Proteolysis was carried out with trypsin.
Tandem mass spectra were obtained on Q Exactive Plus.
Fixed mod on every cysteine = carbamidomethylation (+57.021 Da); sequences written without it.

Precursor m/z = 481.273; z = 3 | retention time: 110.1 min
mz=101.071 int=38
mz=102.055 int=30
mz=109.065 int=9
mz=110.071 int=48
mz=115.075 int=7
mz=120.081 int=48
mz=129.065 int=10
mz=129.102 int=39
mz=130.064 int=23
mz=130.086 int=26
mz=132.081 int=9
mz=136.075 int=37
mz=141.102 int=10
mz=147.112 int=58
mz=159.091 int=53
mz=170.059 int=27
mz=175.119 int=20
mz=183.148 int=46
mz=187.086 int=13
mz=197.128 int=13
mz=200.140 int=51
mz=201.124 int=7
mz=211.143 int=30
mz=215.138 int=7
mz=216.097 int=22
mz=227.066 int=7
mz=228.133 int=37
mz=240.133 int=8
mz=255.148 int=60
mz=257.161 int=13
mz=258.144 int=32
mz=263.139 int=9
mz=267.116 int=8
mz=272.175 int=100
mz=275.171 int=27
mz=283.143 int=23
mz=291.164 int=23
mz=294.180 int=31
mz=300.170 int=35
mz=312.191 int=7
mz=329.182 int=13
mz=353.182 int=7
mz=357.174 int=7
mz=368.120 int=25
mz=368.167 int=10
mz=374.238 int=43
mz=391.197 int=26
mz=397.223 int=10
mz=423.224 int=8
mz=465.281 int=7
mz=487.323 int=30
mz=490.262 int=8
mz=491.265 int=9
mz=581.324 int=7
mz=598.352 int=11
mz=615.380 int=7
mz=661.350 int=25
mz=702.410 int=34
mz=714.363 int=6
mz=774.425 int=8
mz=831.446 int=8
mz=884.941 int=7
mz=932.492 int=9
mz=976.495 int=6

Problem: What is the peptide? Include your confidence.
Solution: {"WLPLTESQIVQK": "99%"}

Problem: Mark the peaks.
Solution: y1 at 147.112; y2 at 275.171; y3 at 374.238; y4 at 487.323; y5 at 615.380; y6 at 702.410; y7 at 831.446; y8 at 932.492; b2 at 300.170; b3 at 397.223; y1-H2O at 129.102; y1-NH3 at 130.086; y2-H2O at 257.161; y2-NH3 at 258.144; y5-NH3 at 598.352; a2 at 272.175; internal-PLT-H2O at 294.180; internal-PLT at 312.191; internal-SQI at 329.182; immonium Q at 101.071; immonium E at 102.055; immonium W at 159.091